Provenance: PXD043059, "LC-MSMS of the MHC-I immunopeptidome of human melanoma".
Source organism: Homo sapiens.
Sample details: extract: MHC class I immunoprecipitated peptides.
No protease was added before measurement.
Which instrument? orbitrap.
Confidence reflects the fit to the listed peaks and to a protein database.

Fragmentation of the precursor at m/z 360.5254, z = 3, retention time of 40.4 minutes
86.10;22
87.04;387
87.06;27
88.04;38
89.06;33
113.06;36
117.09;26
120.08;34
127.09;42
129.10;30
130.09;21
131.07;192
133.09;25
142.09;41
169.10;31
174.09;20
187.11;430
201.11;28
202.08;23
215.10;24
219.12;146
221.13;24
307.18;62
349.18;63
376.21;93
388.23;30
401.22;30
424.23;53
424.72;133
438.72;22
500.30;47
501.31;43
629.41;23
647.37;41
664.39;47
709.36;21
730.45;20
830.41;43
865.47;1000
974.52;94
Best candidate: DVNSFVRSR [0.90]
PTMs: none
Formula: C45H74N16O15
Mass error: +2.2 ppm
Explained intensity: 58%
Cleavages seen: 3 of 8
Source protein: Condensin complex subunit 1 (NCAPD2, Q15021)
Residues: 375-383
Measured neutral mass: 1078.554 Da
Order not shown by the fragments: D1-V2, F5-R9
Assigned peaks: 87.06 -> imm(N); 88.04 -> a(1); 120.08 -> imm(F); 174.09 -> int(NS-28); 187.11 -> a(2); 201.11 -> y(3)-17^2; 202.08 -> int(NS); 215.10 -> b(2); 376.21 -> y(6)^2; 401.22 -> y(3)-17; 424.23 -> y(7)-18^2; 424.72 -> y(7)-17^2; 500.30 -> y(4)-17; 647.37 -> y(5)-17; 664.39 -> y(5); 865.47 -> y(7)